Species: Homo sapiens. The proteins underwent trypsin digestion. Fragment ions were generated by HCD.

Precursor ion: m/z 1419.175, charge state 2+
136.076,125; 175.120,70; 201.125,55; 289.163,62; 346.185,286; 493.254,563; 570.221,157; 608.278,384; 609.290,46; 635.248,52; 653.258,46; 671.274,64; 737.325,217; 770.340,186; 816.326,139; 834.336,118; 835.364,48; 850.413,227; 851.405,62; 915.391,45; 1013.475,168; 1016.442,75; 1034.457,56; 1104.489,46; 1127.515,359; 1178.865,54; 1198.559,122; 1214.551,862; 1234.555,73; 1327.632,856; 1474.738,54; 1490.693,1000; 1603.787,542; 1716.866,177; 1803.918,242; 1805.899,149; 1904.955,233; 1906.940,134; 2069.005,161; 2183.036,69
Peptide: VTYGSFDYTSLLYLSNYLEDFGGGR [very high, 99%]
PTMs: none; Monoisotopic mass: 2836.3232 Da; Bonds covered: 19 of 24; Source protein: 2-oxoglutarate and iron-dependent oxygenase domain-containing protein 3 (OGFOD3, Q6PK18); Position in protein: 234-258; Taxon: Homo sapiens
Annotated peaks: 136.076 -> Y immonium | 175.120 -> y1+ | 201.125 -> b2+ | 289.163 -> y3+ | 346.185 -> y4+ | 493.254 -> y5+ | 608.278 -> y6+ | 737.325 -> y7+ | 770.340 -> b7+ | 850.413 -> y8+ | 915.391 -> b8-H2O+ | 1013.475 -> y9+ | 1016.442 -> b9-H2O+ | 1034.457 -> b9+ | 1127.515 -> y10+ | 1214.551 -> y11+ | 1234.555 -> b11+ | 1327.632 -> y12+ | 1490.693 -> y13+ | 1603.787 -> y14+ | 1716.866 -> y15+ | 1803.918 -> y16+ | 1904.955 -> y17+ | 2183.036 -> y19+